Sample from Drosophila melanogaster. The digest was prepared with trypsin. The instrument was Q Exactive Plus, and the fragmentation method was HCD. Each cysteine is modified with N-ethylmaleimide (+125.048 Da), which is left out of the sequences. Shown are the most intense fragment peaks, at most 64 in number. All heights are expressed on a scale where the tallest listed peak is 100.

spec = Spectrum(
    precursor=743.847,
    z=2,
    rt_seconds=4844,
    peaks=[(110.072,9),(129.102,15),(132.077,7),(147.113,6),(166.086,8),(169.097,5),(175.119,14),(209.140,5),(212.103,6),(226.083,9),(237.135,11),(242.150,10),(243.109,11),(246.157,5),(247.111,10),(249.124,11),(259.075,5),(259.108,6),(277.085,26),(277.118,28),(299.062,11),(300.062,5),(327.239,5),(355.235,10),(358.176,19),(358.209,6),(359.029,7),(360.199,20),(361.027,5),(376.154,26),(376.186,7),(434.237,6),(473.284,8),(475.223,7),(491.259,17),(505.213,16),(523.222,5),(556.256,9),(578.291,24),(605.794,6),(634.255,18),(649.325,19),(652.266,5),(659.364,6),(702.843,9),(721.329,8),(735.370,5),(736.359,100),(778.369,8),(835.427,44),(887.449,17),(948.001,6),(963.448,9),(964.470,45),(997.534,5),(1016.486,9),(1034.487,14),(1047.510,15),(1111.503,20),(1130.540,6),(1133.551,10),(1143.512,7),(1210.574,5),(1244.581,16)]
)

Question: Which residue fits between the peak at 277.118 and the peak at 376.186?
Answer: Spacing 99.068 -> valine (V), residue mass 99.068.

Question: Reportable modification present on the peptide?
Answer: Yes, specifically oxidation on M4.

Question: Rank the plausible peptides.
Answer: EFVM[Oxidation]EVSASGSTAR (high)

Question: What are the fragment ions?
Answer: 175.119 y1 +R, 246.157 y2 +A, 434.237 y4 +ST, 491.259 y5 +G, 578.291 y6 +S, 649.325 y7 +A, 736.359 y8 +S, 835.427 y9 +V, 964.470 y10 +E, 1111.503 y11 +M[Oxidation], 556.256 y11(2+), 1210.574 y12 +V, 605.794 y12(2+), 277.118 b2 +EF, 376.186 b3 +V, 523.222 b4 +M[Oxidation], 652.266 b5 +E, 1047.510 y11-CH4SO, 259.108 b2-H2O, 358.176 b3-H2O, 505.213 b4-H2O, 634.255 b5-H2O, 249.124 a2, 247.111 internal VM[Oxidation], 259.075 internal M[Oxidation]E-H2O, 277.085 internal M[Oxidation]E, 376.154 internal VM[Oxidation]E, 475.223 internal VM[Oxidation]EV
Probably co-isolated: VAALVANAQSSAETR (2+), giving 242.150 b3, 355.235 b4, 778.369 y7, 963.448 y9, 1034.487 y10, 1133.551 y11